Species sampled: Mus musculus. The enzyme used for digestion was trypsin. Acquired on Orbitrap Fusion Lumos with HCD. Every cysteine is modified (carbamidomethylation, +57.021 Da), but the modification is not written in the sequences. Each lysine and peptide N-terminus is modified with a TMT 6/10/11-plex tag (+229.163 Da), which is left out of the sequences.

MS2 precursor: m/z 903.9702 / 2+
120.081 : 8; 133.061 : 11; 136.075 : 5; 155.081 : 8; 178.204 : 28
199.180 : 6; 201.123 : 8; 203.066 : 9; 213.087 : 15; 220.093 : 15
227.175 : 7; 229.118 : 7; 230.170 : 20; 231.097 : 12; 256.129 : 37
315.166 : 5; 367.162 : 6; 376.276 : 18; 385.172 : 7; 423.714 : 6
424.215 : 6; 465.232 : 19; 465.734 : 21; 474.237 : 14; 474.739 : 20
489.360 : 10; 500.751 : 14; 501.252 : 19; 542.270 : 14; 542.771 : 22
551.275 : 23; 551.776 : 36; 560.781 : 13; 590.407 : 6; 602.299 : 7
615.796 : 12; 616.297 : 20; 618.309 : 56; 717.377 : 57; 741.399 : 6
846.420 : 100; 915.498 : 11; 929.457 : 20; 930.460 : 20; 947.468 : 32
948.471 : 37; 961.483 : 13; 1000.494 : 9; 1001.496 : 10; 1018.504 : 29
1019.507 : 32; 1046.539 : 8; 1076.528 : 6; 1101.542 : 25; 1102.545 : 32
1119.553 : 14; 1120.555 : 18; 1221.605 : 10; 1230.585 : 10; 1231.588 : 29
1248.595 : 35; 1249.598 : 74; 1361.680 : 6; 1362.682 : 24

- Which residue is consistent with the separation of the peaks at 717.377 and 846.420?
  The residue mass of glutamate (E) is 129.043, which matches the gap of 129.043.

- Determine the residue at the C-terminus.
  Asparagine, i.e. N.

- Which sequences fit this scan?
  1. SWDVETATELLLSN, probability 99%

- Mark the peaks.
  y1 133.061, y2-NH3 203.066, y2 220.093, cleaved tag 230.170, y3-H2O 315.166, b3 618.309, b4 717.377, b5 846.420, b6-H2O 929.457, b6-H2O isotope 930.460, b6 947.468, b6 isotope 948.471, b7-H2O 1000.494, b7-H2O isotope 1001.496, b7 1018.504, b7 isotope 1019.507, b8-H2O 1101.542, b8-H2O isotope 1102.545, b8 1119.553, b8 isotope 1120.555, b9-H2O 1230.585, b9 1248.595, b10 1361.680